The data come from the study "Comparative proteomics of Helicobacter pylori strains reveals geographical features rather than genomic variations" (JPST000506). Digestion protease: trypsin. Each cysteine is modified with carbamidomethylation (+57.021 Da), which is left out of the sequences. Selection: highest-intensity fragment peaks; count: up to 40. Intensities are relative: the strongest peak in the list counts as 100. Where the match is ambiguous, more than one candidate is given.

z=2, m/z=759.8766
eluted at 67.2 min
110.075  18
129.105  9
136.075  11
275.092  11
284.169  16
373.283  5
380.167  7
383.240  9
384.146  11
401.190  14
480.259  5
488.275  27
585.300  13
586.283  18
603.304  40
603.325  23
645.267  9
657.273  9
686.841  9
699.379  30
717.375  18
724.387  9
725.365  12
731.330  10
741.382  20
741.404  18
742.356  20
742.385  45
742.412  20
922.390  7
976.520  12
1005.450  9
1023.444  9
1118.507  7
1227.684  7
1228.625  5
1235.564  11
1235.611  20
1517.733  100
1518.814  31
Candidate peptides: {"YQGGHNAGHTIVHK": "99%"}
PTMs: none
Chemical formula: C66H99N23O19
Calculated monoisotopic mass: 1517.7488 Da
Precursor error: -6.7 ppm
Share of listed intensity explained: 16%
Bonds covered: 7 of 13
From protein: Adenylosuccinate synthetase (purA, P56137)
Observed mass: 1517.739 Da
Identified fragments:
110.075  18 "?"
129.105  9 "?"
136.075  11 "imm(Y)"
275.092  11 "?"
284.169  16 "y2"
373.283  5 "?"
380.167  7 "?"
383.240  9 "y3"
384.146  11 "?"
401.190  14 "?"
480.259  5 "y9-NH3^2"
488.275  27 "?"
585.300  13 "?"
586.283  18 "?"
603.304  40 "?"
603.325  23 "?"
645.267  9 "?"
657.273  9 "b6"
686.841  9 "b13^2"
699.379  30 "?"
717.375  18 "?"
724.387  9 "?"
725.365  12 "?"
731.330  10 "?"
741.382  20 "?"
741.404  18 "?"
742.356  20 "?"
742.385  45 "?"
742.412  20 "?"
922.390  7 "b9"
976.520  12 "y9"
1005.450  9 "?"
1023.444  9 "b10"
1118.507  7 "b11-H2O"
1227.684  7 "?"
1228.625  5 "?"
1235.564  11 "?"
1235.611  20 "b12"
1517.733  100 "?"
1518.814  31 "?"